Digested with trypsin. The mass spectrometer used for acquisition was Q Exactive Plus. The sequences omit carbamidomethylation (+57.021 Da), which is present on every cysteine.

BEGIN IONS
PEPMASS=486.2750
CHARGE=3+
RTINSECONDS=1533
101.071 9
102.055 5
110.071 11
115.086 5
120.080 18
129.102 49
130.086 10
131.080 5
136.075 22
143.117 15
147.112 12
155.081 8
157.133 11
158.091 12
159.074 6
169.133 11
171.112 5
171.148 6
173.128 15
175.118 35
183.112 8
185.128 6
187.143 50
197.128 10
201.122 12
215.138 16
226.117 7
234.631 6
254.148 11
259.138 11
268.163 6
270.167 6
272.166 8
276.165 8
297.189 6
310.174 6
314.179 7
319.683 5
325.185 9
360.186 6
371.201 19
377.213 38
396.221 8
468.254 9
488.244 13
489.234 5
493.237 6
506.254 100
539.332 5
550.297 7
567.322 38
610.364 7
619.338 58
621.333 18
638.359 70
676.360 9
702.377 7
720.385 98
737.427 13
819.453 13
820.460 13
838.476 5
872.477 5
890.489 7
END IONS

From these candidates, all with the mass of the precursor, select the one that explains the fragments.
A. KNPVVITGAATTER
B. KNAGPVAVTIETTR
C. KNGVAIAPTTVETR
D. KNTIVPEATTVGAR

B - KNAGPVAVTIETTR. Ion matches (b and y): 2 for A, 18 for B, 2 for C and 1 for D.

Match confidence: 0.99
Annotated peaks:
ion	m/z
E immonium	102.055
internal-VA-CO	143.117
internal-GP	155.081
y1-NH3	158.091
internal-PV-CO	169.133
internal-VA	171.112
internal-VT-CO	173.128
y1	175.118
internal-VT-H2O	183.112
internal-TI-CO	187.143
internal-PV	197.128
internal-VT	201.122
internal-TI	215.138
b2-NH3	226.117
b5(2+)	234.631
internal-GPV	254.148
y2-NH3	259.138
internal-PVA	268.163
y2	276.165
y5(2+)	310.174
b3	314.179
b7(2+)	319.683
internal-AGPV	325.185
y3-NH3	360.186
b4	371.201
y3	377.213
b5	468.254
y4-H2O	488.244
y4	506.254
b6-NH3	550.297
b6	567.322
a7	610.364
y5	619.338
b7-NH3	621.333
b7	638.359
y6-H2O	702.377
y6	720.385
b8	737.427
y7	819.453
b9-H2O	820.460
b9	838.476
y8-H2O	872.477
y8	890.489